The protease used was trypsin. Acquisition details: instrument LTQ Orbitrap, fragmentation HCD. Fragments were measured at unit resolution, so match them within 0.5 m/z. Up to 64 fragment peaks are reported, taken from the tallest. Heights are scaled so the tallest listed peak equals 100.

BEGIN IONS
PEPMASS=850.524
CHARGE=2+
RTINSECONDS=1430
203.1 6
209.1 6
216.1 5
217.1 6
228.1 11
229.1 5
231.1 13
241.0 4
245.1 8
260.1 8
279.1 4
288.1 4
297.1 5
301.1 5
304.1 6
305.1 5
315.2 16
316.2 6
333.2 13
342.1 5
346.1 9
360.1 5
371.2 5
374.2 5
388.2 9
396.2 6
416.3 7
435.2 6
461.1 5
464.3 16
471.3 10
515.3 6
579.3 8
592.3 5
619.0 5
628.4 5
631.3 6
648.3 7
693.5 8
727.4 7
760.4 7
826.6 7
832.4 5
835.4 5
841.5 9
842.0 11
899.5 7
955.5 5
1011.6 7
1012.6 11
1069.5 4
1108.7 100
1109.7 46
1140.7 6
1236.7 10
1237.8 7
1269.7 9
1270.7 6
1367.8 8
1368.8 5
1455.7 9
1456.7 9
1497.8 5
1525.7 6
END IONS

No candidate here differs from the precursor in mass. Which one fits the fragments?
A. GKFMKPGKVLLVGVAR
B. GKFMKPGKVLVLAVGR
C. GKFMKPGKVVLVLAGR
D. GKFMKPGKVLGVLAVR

C, namely GKFMKPGKVVLVLAGR.

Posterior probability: 0.99
Peak annotations:
315.2,b3-H2O
333.2,b3
416.3,y4
464.3,b4
515.3,y5
592.3,b5
619.0,y12++
628.4,y6
727.4,y7
826.6,y8
841.5,precursor-H2O++
955.5,b9-H2O
1011.6,y10
1108.7,y11
1109.7,y11 isotope
1236.7,y12
1237.8,y12 isotope
1367.8,y13
1368.8,y13 isotope